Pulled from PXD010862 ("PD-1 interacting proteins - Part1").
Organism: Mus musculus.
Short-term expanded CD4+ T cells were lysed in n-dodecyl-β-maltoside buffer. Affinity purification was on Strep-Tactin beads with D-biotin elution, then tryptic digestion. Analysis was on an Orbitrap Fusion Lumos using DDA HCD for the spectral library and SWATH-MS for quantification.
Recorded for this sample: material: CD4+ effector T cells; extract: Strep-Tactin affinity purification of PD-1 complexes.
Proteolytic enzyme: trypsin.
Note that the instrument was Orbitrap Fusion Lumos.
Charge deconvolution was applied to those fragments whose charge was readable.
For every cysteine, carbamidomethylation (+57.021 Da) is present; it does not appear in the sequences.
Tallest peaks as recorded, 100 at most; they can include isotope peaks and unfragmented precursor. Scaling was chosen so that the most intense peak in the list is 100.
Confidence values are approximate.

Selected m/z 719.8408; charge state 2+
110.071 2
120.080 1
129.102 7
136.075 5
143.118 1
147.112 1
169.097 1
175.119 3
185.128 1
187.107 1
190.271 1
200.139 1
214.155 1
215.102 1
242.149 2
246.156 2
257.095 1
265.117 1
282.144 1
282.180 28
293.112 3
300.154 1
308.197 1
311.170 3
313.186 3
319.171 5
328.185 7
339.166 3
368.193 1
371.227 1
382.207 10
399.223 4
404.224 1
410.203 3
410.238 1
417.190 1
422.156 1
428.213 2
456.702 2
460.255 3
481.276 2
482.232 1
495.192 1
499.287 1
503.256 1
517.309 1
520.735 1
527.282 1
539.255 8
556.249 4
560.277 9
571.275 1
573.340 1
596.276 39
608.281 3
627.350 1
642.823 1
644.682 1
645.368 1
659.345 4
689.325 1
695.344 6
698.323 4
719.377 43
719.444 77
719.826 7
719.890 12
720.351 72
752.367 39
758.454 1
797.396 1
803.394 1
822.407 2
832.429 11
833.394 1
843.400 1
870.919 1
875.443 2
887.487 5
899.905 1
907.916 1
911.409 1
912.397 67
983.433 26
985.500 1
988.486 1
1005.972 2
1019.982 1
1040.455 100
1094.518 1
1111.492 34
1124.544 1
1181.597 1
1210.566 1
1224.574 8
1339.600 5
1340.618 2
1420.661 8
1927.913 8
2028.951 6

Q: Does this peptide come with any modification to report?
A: Yes, modified as follows: formylation on S2.

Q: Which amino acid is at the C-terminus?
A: Arginine, R.

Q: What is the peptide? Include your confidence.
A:
1. VS[Formyl]LAGACGVGGYGSR, 0.85

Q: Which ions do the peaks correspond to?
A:
1040.455 y11
912.397 y9
752.367 y8
596.276 y6
1111.492 y12
983.433 y10
539.255 y5
1224.574 y13
328.185 b3
695.344 y7
319.171 y3
1339.600 y14
136.075 imm(Y)
399.223 b4
556.249 y12^2
175.119 y1
313.186 internal-LAGA
456.702 y9^2
242.149 internal-LAG
843.400 b9
527.282 b6
300.154 internal-S[Formyl]LA
187.107 a2
371.227 a4
185.128 internal-LA
482.232 y4
499.287 a6
520.735 y11^2
215.102 b2
282.144 internal-S[Formyl]LA-H2O

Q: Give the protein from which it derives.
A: Keratin, type II cytoskeletal 5 (KRT5, P13647, Homo sapiens), residues 49 to 63.

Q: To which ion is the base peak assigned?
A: m/z 1040.455, ion y11, the last 11 residues (GACGVGGYGSR), charge 1+.